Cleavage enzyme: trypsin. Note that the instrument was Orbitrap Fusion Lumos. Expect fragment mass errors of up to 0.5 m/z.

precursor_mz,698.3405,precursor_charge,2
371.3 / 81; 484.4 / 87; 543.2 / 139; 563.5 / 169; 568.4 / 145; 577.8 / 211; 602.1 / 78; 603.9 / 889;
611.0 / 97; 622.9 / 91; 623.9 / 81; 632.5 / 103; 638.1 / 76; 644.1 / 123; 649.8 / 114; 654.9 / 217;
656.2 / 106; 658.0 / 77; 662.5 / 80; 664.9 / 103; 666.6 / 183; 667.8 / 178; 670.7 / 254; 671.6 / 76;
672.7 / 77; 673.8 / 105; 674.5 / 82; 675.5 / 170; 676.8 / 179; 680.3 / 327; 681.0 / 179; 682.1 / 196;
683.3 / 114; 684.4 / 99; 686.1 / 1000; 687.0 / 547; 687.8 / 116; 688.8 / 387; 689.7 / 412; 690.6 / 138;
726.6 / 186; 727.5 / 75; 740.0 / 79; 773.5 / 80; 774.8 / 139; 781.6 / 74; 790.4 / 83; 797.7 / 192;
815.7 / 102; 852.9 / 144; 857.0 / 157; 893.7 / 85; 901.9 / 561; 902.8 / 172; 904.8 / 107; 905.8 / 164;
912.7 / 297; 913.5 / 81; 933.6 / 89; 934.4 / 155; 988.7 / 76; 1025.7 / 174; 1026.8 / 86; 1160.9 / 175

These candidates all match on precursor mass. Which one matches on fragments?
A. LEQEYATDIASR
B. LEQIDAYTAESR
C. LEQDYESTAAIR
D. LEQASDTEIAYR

Selected: B, LEQIDAYTAESR. Matched b and y ions per candidate: 3 for A, 9 for B, 2 for C and 3 for D.

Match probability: 0.99
Ions assigned: precursor-H2O++ at 689.7, y8 at 912.7, b6 at 670.7, y7 at 797.7, y6 at 726.6, y9 at 1025.7, y5 at 563.5, b7-H2O at 815.7, b4 at 484.4, y9 isotope at 1026.8, y8 isotope at 913.5, b3 at 371.3, b6 isotope at 671.6, b9-NH3 at 988.7, y6 isotope at 727.5